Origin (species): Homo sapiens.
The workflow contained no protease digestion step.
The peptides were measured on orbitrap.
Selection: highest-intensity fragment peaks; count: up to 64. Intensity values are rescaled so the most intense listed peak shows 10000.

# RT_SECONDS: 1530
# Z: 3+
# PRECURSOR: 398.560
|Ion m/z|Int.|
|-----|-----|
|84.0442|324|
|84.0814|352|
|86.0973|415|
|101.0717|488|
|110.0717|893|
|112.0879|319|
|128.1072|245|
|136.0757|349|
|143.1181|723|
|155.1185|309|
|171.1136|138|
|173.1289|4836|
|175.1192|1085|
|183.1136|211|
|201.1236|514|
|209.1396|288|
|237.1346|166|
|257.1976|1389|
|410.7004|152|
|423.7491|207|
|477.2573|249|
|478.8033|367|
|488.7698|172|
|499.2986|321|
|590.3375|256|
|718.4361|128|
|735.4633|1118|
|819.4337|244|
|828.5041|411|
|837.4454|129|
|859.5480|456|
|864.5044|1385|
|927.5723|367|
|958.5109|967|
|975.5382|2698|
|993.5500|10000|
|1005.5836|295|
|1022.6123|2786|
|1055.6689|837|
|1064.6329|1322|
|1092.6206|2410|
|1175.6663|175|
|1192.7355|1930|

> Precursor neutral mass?
M = (m/z − 1.00728) × 3 = 1192.658 Da.

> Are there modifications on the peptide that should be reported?
None to report.

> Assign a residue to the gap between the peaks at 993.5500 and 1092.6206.
The difference is 99.0706, which corresponds to valine (V), residue mass 99.0684.

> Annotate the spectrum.
| m/z | ion |
|---|---|
| 84.0442 | imm. E-H2O |
| 84.0814 | imm. K-NH3 |
| 86.0973 | imm. L/I |
| 112.0879 | imm. R-NH3 |
| 136.0757 | imm. Y |
| 173.1289 | a(2) |
| 175.1192 | y(1) |
| 183.1136 | b(2)-H2O |
| 201.1236 | b(2) |
| 423.7491 | y(6)-H2O²⁺ |
| 477.2573 | y(3)-NH3 |
| 488.7698 | y(7)-NH3²⁺ |
| 590.3375 | y(4)-NH3 |
| 718.4361 | y(5)-NH3 |
| 735.4633 | y(5) |
| 864.5044 | y(6) |
| 975.5382 | y(7)-H2O |
| 993.5500 | y(7) |
| 1092.6206 | y(8) |

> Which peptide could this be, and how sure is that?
{"TVEEKIYRR": "99%"}

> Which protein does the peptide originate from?
DNA excision repair protein ERCC-6-like (ERCC6L, Q2NKX8), residues 589 to 597.

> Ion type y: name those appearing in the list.
y1, y5, y6, y7 and y8.